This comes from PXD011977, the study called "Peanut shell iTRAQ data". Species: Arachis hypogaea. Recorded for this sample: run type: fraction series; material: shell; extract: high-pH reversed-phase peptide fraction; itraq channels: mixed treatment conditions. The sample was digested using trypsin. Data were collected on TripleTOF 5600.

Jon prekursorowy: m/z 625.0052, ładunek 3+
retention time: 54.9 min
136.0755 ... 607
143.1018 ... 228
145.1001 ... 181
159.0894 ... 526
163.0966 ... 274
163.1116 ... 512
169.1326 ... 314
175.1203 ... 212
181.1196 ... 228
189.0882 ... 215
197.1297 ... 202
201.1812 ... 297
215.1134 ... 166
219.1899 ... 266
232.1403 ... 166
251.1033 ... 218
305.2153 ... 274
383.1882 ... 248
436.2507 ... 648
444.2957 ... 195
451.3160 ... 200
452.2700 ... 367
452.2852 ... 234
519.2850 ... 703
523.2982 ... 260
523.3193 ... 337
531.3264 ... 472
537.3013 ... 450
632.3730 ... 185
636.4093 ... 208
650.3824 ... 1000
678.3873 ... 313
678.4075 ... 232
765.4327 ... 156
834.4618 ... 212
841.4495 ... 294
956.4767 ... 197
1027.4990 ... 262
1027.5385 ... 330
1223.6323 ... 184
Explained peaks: 136.0755 -> immonium Y, 169.1326 -> internal-PV-CO, 175.1203 -> y1, 197.1297 -> internal-PV, 215.1134 -> y2-NH3, 232.1403 -> y2, 436.2507 -> b1, 444.2957 -> y4, 519.2850 -> b2-H2O, 531.3264 -> y5, 537.3013 -> b2, 632.3730 -> b3-H2O, 650.3824 -> b3, 678.3873 -> y6, 841.4495 -> y7, 956.4767 -> y8, 1027.5385 -> y9, 1223.6323 -> y11
Best match: (+304.21)-MTLPVADYFSLVGR
Certainty: 99%
Mods: an iTRAQ 8-plex tag on the N-terminus | Share of listed intensity explained: 53% | Bond coverage: 11 of 13 | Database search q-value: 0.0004 | Neutral mass: 1871.994 Da | Stretches of unproven order: P4-V5, L11-V12